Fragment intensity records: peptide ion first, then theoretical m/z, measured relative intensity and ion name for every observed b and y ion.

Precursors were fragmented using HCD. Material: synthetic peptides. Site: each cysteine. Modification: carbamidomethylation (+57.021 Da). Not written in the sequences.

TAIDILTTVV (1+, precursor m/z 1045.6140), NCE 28
    401.203 / 89 <b4>
    514.287 / 96 <b5>
    532.334 / 11 <y5>
    627.371 / 100 <b6>
    728.419 / 33 <b7>
    829.467 / 17 <b8>
    928.535 / 17 <b9>

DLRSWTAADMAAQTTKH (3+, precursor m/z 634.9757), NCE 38
    156.077 / 100 <y1>
    229.118 / 3 <b2>
    284.172 / 5 <y2>
    343.185 / 2 <y6^2+>
    380.193 / 2 <b6^2+>
    385.219 / 7 <y3>
    415.711 / 2 <b7^2+>
    451.230 / 1 <b8^2+>
    472.251 / 2 <b4>
    486.267 / 7 <y4>
    508.743 / 1 <b9^2+>
    614.326 / 2 <y5>
    658.331 / 5 <b5>
    685.363 / 6 <y6>
    756.400 / 4 <y7>
    759.378 / 9 <b6>
    830.416 / 9 <b7>
    887.440 / 2 <y8>
    901.453 / 7 <b8>
    1002.467 / 2 <y9>
    1016.480 / 28 <b9>
    1147.520 / 2 <b10>
    1218.557 / 1 <b11>

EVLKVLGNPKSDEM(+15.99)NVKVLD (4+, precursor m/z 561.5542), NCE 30
    134.045 / 100 <y1>
    229.118 / 22 <b2>
    247.129 / 20 <y2>
    342.202 / 6 <b3>
    344.205 / 1 <y6^2+>
    346.197 / 3 <y3>
    417.723 / 3 <y7^2+>
    427.261 / 2 <b8^2+>
    464.234 / 2 <y12^3+>
    470.297 / 4 <b4>
    474.292 / 49 <y4>
    569.366 / 9 <b5>
    573.361 / 11 <y5>
    583.351 / 3 <b11^2+>
    633.340 / 4 <b17^3+>
    634.672 / 2 <y17^3+>
    640.864 / 8 <b12^2+>
    666.363 / 39 <b18^3+>
    672.366 / 5 <y18^3+>
    682.450 / 7 <b6>
    687.404 / 16 <y6>
    695.848 / 7 <y12^2+>
    704.057 / 11 <b19^3+>
    705.385 / 17 <b13^2+>
    778.903 / 8 <b14^2+>
    835.925 / 16 <b15^2+>
    853.514 / 9 <b8>
    885.459 / 22 <b16^2+>
    887.456 / 2 <y16^2+>
    949.506 / 4 <b17^2+>

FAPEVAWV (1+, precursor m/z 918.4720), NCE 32
    219.113 / 42 <b2>
    304.166 / 70 <y2>
    316.166 / 23 <b3>
    375.203 / 11 <y3>
    445.208 / 88 <b4>
    474.271 / 8 <y4>
    544.277 / 100 <b5>
    615.314 / 67 <b6>
    700.366 / 52 <y6>
    801.393 / 31 <b7>

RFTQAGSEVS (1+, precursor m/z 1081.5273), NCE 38
    205.118 / 6 <y2>
    304.177 / 26 <b2>
    405.224 / 33 <b3>
    533.283 / 19 <b4>
    604.320 / 11 <b5>
    661.342 / 9 <b6>
    748.374 / 14 <b7>
    877.416 / 100 <b8>
    976.485 / 35 <b9>

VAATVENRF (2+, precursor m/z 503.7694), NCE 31
    171.113 / 74 <b2>
    242.150 / 14 <b3>
    322.187 / 2 <y2>
    332.674 / 4 <y5^2+>
    343.198 / 6 <b4>
    383.198 / 2 <y6^2+>
    436.230 / 27 <y3>
    565.273 / 54 <y4>
    664.341 / 52 <y5>
    765.389 / 62 <y6>
    836.426 / 100 <y7>
    907.463 / 45 <y8>

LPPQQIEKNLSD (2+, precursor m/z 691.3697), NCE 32
    134.045 / 2 <y1>
    211.144 / 21 <b2>
    221.077 / 8 <y2>
    308.197 / 2 <b3>
    334.161 / 2 <y3>
    436.255 / 2 <b4>
    524.793 / 11 <b9^2+>
    564.314 / 9 <b5>
    576.299 / 7 <y5>
    581.335 / 2 <b10^2+>
    586.301 / 15 <y10^2+>
    624.851 / 1 <b11^2+>
    634.828 / 100 <y11^2+>
    677.398 / 3 <b6>
    705.341 / 6 <y6>
    806.441 / 3 <b7>
    818.425 / 5 <y7>
    934.536 / 3 <b8>
    946.484 / 3 <y8>
    1048.579 / 2 <b9>
    1074.543 / 2 <y9>
    1171.595 / 34 <y10>

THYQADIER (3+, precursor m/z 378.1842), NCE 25
    175.119 / 31 <y1>
    209.126 / 11 <y3^2+>
    239.114 / 41 <b2>
    265.622 / 14 <b4^2+>
    266.640 / 4 <y4^2+>
    301.140 / 5 <b5^2+>
    302.158 / 1 <y5^2+>
    304.162 / 90 <y2>
    358.654 / 3 <b6^2+>
    402.177 / 29 <b3>
    417.246 / 100 <y3>
    530.236 / 58 <b4>
    532.273 / 91 <y4>
    601.273 / 20 <b5>
    603.310 / 24 <y5>
    716.300 / 24 <b6>

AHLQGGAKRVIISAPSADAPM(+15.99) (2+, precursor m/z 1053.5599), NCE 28
    166.053 / 3 <y1>
    209.103 / 14 <b2>
    263.106 / 100 <y2>
    322.187 / 11 <b3>
    334.143 / 20 <y3>
    449.170 / 2 <y4>
    450.246 / 6 <b4>
    622.883 / 2 <b12^2+>
    635.326 / 3 <b7>
    701.917 / 4 <b14^2+>
    704.292 / 26 <y7>
    775.329 / 6 <y8>
    793.960 / 2 <b16^2+>
    829.478 / 7 <b17^2+>
    862.361 / 6 <y9>
    886.992 / 71 <b18^2+>
    919.522 / 2 <b9>
    922.510 / 86 <b19^2+>
    949.512 / 10 <y19^2+>
    971.037 / 11 <b20^2+>
    975.445 / 3 <y10>
    1018.041 / 3 <y20^2+>
    1018.590 / 4 <b10>
    1131.675 / 12 <b11>
    1244.759 / 16 <b12>
    1331.791 / 4 <b13>
    1343.699 / 3 <y13>
    1402.828 / 28 <b14>
    1656.874 / 2 <y17>
    1772.977 / 11 <b18>
    1844.014 / 20 <b19>

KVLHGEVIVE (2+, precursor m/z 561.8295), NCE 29
    148.060 / 47 <y1>
    247.129 / 73 <y2>
    332.692 / 4 <b6^2+>
    341.255 / 3 <b3>
    360.213 / 3 <y3>
    382.227 / 36 <b7^2+>
    438.769 / 71 <b8^2+>
    478.314 / 9 <b4>
    488.303 / 32 <b9^2+>
    535.335 / 2 <b5>
    664.378 / 8 <b6>
    763.446 / 53 <b7>
    782.404 / 3 <y7>
    876.530 / 100 <b8>
    975.599 / 20 <b9>